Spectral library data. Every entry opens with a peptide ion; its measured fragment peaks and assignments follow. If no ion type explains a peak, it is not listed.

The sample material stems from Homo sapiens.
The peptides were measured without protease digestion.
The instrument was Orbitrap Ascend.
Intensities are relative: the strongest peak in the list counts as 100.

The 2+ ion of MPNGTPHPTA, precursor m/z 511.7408
* 110.071 -> 6 (H immonium)
* 171.113 -> 4 (internal-TP-CO)
* 173.093 -> 2 (y2-H2O)
* 181.097 -> 4 (internal-TP-H2O)
* 191.103 -> 11 (y2)
* 199.107 -> 5 (internal-TP)
* 201.105 -> 5 (a2)
* 207.125 -> 2 (internal-PH-CO)
* 212.104 -> 5 (internal-PN)
* 229.101 -> 2 (b2)
* 235.119 -> 7 (internal-PH)
* 270.146 -> 3 (y3-H2O)
* 288.156 -> 27 (y3)
* 343.144 -> 3 (b3)
* 370.172 -> 3 (internal-PNGT)
* 393.189 -> 3 (internal-GTPH)
* 425.215 -> 2 (y4)
* 437.712 -> 2 (y9-NH3++)
* 501.213 -> 3 (b5)
* 522.267 -> 11 (y5)
* 604.284 -> 8 (internal-PNGTPH)
* 662.328 -> 5 (y7-H2O)
* 680.337 -> 8 (y7)
* 707.330 -> 4 (a7)
* 717.317 -> 3 (b7-H2O)
* 735.326 -> 15 (b7)
* 776.373 -> 4 (y8-H2O)
* 777.360 -> 3 (y8-NH3)
* 794.381 -> 24 (y8)
* 873.421 -> 29 (y9-H2O)
* 874.413 -> 3 (y9-NH3)
* 891.433 -> 100 (y9)
* 915.421 -> 4 (b9-H2O)
* 933.430 -> 7 (b9)
ID confidence: 99%

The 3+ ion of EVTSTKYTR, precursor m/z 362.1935
* 136.076 -> 9 (Y immonium)
* 158.093 -> 4 (y1-NH3)
* 161.092 -> 19 (internal-TS-CO)
* 171.077 -> 5 (internal-TS-H2O)
* 175.119 -> 21 (y1)
* 189.087 -> 6 (internal-TS)
* 201.124 -> 18 (a2)
* 211.108 -> 6 (b2-H2O)
* 212.140 -> 5 (internal-TK-H2O)
* 229.119 -> 3 (b2)
* 230.150 -> 5 (internal-TK)
* 259.140 -> 3 (y2-NH3)
* 275.653 -> 8 (y4-NH3++)
* 276.168 -> 15 (y2)
* 312.156 -> 4 (b3-H2O)
* 419.725 -> 5 (y7-H2O++)
* 439.230 -> 100 (y3)
* 567.326 -> 90 (y4)
* 668.374 -> 75 (y5)
* 755.407 -> 98 (y6)
* 856.452 -> 80 (y7)
ID confidence: 99%